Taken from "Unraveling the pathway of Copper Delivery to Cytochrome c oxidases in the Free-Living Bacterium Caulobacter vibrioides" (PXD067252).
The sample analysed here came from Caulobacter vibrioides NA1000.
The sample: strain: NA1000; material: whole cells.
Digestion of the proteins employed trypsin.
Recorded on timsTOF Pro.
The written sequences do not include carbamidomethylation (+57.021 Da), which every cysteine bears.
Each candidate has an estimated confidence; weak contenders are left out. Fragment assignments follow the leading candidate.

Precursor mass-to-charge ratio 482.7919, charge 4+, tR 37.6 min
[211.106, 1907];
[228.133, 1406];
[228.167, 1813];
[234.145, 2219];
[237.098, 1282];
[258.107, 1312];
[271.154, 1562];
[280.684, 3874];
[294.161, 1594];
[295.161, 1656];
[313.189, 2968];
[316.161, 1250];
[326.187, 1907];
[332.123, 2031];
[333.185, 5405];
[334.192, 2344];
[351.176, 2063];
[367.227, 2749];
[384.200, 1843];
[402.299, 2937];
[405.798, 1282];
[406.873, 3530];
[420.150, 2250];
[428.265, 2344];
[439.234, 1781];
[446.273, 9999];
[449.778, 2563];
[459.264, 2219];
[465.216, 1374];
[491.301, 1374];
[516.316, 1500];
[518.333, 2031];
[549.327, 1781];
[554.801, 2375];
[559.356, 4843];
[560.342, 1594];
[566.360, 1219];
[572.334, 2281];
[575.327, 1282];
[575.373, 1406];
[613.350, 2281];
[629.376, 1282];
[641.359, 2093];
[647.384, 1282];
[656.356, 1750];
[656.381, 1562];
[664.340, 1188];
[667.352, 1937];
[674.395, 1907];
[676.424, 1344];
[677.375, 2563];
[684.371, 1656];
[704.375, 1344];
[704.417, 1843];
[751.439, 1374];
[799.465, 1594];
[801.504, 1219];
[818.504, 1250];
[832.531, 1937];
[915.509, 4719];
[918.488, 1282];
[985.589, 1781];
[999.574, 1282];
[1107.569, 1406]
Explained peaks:
  228.167 b2
  316.161 y3-NH3
  333.185 y3
  428.265 y4-H2O
  446.273 y4
  559.356 y5
  575.373 b5
  647.384 int(PIHVLS)
  656.381 y6-NH3
Peptide call: VKPIHVLSGPNLNLLGTR - 0.90
PTMs: none
Molecular formula: C87H150N26O23
Calculated monoisotopic mass: 1927.1367 Da
Precursor mass error: +0.9 ppm
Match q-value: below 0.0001